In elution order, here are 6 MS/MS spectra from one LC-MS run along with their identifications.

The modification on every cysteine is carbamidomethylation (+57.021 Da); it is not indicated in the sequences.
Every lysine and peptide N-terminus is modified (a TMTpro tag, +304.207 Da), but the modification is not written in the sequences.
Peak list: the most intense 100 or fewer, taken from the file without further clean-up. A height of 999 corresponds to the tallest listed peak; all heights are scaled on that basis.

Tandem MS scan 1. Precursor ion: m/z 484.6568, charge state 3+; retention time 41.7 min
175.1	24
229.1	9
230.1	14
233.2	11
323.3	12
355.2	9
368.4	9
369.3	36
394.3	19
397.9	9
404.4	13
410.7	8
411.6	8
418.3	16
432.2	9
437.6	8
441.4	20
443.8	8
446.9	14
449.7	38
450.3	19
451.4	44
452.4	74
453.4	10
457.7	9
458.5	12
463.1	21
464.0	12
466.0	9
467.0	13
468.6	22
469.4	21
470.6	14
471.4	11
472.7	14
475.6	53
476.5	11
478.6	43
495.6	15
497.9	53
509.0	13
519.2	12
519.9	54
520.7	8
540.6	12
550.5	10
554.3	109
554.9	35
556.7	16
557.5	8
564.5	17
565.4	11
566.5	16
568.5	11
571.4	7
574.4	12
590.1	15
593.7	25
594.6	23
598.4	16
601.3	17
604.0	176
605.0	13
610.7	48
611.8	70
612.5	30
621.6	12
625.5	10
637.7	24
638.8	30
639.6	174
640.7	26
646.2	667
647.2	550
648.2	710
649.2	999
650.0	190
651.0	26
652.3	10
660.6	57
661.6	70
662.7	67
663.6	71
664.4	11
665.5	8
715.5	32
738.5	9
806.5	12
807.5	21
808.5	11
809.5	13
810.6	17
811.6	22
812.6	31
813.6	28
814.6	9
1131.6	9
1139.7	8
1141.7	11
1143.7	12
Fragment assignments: y1+ +R at 175.1 | y7+ at 715.5 | b1++ +K at 369.3 | b4++ +GSL at 497.9 | b6++ +LV at 604.0 | b7++ +A at 639.6 | b5++ or y5-NH3+ at 554.3
Ranking:
1) KGSLLVAR: 0.90
PTMs: only the fixed ones | Chemical formula: C53[13C]14H120N14[15N]4O16 | Calculated mass: 1450.9481 Da | Cleavages seen: 4 of 7 | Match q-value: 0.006 | Neutral mass: 1450.949 Da

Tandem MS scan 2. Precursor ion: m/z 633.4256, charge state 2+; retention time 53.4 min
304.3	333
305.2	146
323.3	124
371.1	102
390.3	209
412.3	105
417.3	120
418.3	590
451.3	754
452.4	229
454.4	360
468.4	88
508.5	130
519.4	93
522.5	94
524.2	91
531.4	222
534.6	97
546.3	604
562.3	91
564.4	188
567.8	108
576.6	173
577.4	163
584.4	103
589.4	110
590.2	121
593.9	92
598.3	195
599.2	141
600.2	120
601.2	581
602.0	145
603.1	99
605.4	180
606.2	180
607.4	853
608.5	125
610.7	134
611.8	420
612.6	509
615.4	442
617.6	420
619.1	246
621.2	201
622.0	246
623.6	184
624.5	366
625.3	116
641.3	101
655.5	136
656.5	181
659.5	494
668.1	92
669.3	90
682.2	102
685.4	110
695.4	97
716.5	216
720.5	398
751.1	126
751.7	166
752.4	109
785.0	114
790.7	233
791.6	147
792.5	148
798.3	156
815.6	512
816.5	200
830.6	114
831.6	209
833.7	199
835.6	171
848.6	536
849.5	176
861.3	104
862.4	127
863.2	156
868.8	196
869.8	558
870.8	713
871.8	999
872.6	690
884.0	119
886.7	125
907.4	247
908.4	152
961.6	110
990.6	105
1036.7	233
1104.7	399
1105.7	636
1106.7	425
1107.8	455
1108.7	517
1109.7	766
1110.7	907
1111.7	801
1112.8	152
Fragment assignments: y1+ +K at 451.3 | y3+ +GV at 607.4 | y4+ +L at 720.5 | y5+ +A at 791.6 | y6+ +G at 848.6 | b1+ +I at 418.3 | b3+ +GA at 546.3 | b4+ +L at 659.5 | b5+ +G at 716.5 | b6+ +V at 815.6 | y6-NH3+ at 831.6 | a1+ at 390.3 | precursor-H2O++ at 624.5 | y1+ M+1 at 452.4 | y3+ M+1 at 608.5 | b6+ M+1 at 816.5 | y6+ M+1 at 849.5
Ranking:
1) IGALGVK: 0.98
PTMs: only the fixed ones | Chemical formula: C46[13C]14H106N10[15N]4O14 | Calculated mass: 1264.8364 Da | Cleavages seen: 6 of 6 | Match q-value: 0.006 | Neutral mass: 1264.837 Da

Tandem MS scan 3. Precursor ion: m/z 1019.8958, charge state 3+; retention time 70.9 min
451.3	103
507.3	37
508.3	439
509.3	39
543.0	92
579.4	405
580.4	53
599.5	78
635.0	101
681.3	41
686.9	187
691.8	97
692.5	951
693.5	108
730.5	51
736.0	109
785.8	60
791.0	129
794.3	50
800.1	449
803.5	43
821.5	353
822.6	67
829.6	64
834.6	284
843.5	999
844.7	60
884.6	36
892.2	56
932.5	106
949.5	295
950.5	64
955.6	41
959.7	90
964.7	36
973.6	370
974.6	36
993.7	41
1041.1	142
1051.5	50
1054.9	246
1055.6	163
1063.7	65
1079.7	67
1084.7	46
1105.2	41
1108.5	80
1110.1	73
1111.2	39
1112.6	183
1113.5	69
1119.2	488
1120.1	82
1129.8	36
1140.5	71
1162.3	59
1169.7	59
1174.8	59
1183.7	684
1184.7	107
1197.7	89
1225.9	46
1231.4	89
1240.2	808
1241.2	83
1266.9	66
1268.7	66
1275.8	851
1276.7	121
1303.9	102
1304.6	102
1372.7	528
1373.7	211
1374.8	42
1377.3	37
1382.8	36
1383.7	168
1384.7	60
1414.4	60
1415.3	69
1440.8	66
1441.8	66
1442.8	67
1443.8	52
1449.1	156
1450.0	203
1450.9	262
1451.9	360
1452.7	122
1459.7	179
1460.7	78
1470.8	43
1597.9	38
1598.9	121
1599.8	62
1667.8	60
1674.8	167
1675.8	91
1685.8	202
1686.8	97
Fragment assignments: y1+ +K at 451.3 | y2+ +G at 508.3 | y3+ +A at 579.4 | y4+ +L at 692.5 | y5+ +E at 821.5 | y6+ +Q at 949.5 | y7+ +Y at 1112.6 | y9+ +PY at 1372.7 | y9++ at 686.9 | y10+ +S at 1459.7 | y10++ at 730.5 | y11++ +Q at 794.3 | y12+ +S at 1674.8 | y18++ at 1303.9 | b2+ +FK at 884.6 | b3+ +A at 955.6 | b4+ +E at 1084.7 | b4++ at 543.0 | b5+ +L at 1197.7 | b5++ at 599.5 | b6+ +A at 1268.7 | b6++ at 635.0 | b7+ +D at 1383.7 | b8+ +S at 1470.8 | b8++ at 736.0 | b9+ +Q at 1598.9 | b9++ at 800.1 | b10+ +S at 1685.8 | b10++ at 843.5 | b11++ +P at 892.2 | b12++ +Y at 973.6 | b13++ +Y at 1054.9 | b14++ +Q at 1119.2 | b15++ +E at 1183.7 | b16++ +L at 1240.2 | b18++ +AG at 1304.6 | y5-H2O+ at 803.5 | y6-NH3+ at 932.5 | y10-H2O+ at 1441.8 | b9-H2O++ at 791.0 | b10-H2O++ at 834.6 | b16-H2O++ at 1231.4 | a5+ at 1169.7 | b17++ or y8+ at 1275.8 | y2+ M+1 at 509.3 | y3+ M+1 at 580.4 | y4+ M+1 at 693.5 | y5+ M+1 at 822.6 | y6+ M+1 at 950.5 | y7+ M+1 at 1113.5 | y9+ M+1 at 1373.7 | b7+ M+1 at 1384.7 | y10+ M+1 at 1460.7 | b9+ M+1 at 1599.8 | y12+ M+1 at 1675.8 | b10+ M+1 at 1686.8
Ranking:
1) FKAELADSQSPYYQELAGK: 0.99
PTMs: only the fixed ones | Chemical formula: C121[13C]21H220N26[15N]6O41 | Calculated mass: 3056.6640 Da | Cleavages seen: 18 of 18 | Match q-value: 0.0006 | Neutral mass: 3056.666 Da

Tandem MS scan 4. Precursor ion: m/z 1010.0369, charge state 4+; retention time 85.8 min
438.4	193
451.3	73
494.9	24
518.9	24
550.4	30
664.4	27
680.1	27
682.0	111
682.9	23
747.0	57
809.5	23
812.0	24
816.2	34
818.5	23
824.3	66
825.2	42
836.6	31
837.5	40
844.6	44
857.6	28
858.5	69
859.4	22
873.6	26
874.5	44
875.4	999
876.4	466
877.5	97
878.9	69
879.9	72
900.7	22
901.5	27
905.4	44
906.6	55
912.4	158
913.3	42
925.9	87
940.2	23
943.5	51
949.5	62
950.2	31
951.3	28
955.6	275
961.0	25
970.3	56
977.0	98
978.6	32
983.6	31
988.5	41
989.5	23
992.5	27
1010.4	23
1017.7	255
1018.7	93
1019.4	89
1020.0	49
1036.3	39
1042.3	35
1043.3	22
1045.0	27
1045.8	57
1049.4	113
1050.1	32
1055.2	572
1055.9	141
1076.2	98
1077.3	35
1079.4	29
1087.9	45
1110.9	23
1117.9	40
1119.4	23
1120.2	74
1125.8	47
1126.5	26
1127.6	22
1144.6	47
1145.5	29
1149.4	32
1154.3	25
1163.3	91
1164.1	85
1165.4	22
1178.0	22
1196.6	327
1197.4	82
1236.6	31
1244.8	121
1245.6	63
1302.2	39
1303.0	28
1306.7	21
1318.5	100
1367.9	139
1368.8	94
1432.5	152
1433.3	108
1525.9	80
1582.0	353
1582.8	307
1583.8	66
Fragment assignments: y1+ +K at 451.3 | y2+ +V at 550.4 | y3+ +N at 664.4 | y5+ +PN at 875.4 | y5++ at 438.4 | y6+ +I at 988.5 | y18+++ at 925.9 | b5+ at 905.4 | b7+ +ML at 1149.4 | b9++ +NV at 682.0 | b13++ at 1076.2 | b15++ +SS at 1163.3 | b16++ +Y at 1244.8 | b17++ +F at 1318.5 | b18++ +V at 1367.9 | b19++ +E at 1432.5 | b21++ +WI at 1582.0 | b6-NH3+ or b12++ at 1019.4 | y5+ M+1 at 876.4 | y6+ M+1 at 989.5
Ranking:
1) EVDEQMLNVQNKNSSYFVEWIPNNVK: 0.99
PTMs: only the fixed ones | Chemical formula: C162[13C]21H285N39[15N]6O54S | Calculated mass: 4036.1186 Da | Cleavages seen: 15 of 25 | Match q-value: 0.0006 | Neutral mass: 4036.118 Da

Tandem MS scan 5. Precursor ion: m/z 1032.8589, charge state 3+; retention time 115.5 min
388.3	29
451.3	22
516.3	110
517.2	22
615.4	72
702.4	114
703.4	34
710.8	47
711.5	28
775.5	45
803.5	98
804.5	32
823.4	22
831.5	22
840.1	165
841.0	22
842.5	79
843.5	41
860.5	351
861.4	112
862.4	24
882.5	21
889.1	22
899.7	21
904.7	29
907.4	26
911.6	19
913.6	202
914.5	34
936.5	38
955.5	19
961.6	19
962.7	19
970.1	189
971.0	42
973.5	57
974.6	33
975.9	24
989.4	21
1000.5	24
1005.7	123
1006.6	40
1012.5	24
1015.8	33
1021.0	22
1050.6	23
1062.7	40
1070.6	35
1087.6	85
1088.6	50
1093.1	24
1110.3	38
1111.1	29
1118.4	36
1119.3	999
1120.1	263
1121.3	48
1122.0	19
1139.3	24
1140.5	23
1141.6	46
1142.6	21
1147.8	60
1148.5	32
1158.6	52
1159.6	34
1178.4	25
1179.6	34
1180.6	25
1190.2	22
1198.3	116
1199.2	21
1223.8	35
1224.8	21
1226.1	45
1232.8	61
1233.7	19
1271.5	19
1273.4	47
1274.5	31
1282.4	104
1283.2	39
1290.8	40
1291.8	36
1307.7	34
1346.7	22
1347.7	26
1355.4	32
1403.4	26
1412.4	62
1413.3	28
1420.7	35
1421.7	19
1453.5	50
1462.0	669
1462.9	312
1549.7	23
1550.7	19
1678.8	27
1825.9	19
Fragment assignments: y3+ +NVR at 388.3 | y4+ +Q at 516.3 | y5+ +V at 615.4 | y6+ +S at 702.4 | y7+ +T at 803.5 | y8+ +G at 860.5 | y9+ +I at 973.5 | y10+ +N at 1087.6 | y11+ +A at 1158.6 | b5+ at 823.4 | b6+ +L at 936.5 | b7+ +N at 1050.6 | b8+ +E at 1179.6 | b9+ +Q at 1307.7 | b10+ +L at 1420.7 | b11+ +E at 1549.7 | b12+ +E at 1678.8 | b12++ at 840.1 | b13+ +F at 1825.9 | b13++ at 913.6 | b14++ +L at 970.1 | b15++ +A at 1005.7 | b17++ +NI at 1119.3 | b19++ +GT at 1198.3 | b24++ at 1462.0 | y8-H2O+ at 842.5 | y10-NH3+ at 1070.6 | y11-NH3+ at 1141.6 | b21-H2O++ at 1282.4 | y4+ M+1 at 517.2 | y6+ M+1 at 703.4 | y7+ M+1 at 804.5 | y8+ M+1 at 861.4 | y9+ M+1 at 974.6 | y10+ M+1 at 1088.6 | y11-NH3+ M+1 at 1142.6 | y11+ M+1 at 1159.6 | b8+ M+1 at 1180.6 | b10+ M+1 at 1421.7 | b11+ M+1 at 1550.7
Ranking:
1) MGSENLNEQLEEFLANIGTSVQNVR: 0.99
PTMs: only the fixed ones | Chemical formula: C125[13C]7H215N35[15N]2O46S | Calculated mass: 3095.5518 Da | Cleavages seen: 19 of 24 | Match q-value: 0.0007 | Neutral mass: 3095.555 Da

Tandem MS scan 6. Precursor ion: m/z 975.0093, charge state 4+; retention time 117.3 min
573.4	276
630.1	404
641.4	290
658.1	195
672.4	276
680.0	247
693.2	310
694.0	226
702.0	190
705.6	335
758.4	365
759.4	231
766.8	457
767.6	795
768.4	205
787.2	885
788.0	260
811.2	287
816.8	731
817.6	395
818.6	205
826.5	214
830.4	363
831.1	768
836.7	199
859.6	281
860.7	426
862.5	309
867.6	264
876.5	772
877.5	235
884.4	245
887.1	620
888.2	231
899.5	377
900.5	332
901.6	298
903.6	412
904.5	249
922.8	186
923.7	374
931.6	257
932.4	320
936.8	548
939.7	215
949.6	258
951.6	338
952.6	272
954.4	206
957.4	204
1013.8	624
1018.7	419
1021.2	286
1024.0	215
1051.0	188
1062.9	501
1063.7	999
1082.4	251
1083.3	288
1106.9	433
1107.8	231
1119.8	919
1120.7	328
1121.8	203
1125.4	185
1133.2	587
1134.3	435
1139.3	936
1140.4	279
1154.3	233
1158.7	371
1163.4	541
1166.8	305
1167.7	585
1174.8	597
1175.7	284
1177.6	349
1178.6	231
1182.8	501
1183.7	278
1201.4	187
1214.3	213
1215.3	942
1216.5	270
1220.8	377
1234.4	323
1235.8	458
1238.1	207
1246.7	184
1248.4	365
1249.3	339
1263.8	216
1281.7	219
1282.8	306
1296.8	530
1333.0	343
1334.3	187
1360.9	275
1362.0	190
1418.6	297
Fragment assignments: y5+ at 672.4 | y8+ +GGL at 899.5 | y12+ at 1281.7 | y12++ at 641.4 | y16++ at 887.1 | y17++ +V at 936.8 | y20++ +TEY at 1133.2 | y21++ +V at 1182.8 | y25++ at 1360.9 | y26++ +D at 1418.6 | b5+ at 876.5 | b7+ +WD at 1177.6 | b17++ at 1119.8 | b18++ +S at 1163.4 | y12-H2O+ at 1263.8 | b18-H2O++ at 1154.3 | b5+ M+1 at 877.5 | b7+ M+1 at 1178.6
Ranking:
1) SIELEWDGPMAVTEYVISYQPTALGGLQLQQR: 0.99
PTMs: only the fixed ones | Chemical formula: C169[13C]7H275N41[15N]2O54S | Calculated mass: 3895.9991 Da | Cleavages seen: 12 of 31 | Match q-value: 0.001 | Neutral mass: 3896.008 Da

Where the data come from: The sample material stems from Homo sapiens. The sample: material: retina (macular punch inferior to fovea); mixed in multiplex: post-mortem interval 12 h and 18 h, 7 donors; fraction: high pH fraction 31% acetonitrile. For digestion, trypsin was used. Acquisition details: instrument Orbitrap Eclipse, fragmentation CID. Fragments were measured at unit resolution, so match them within 0.5 m/z.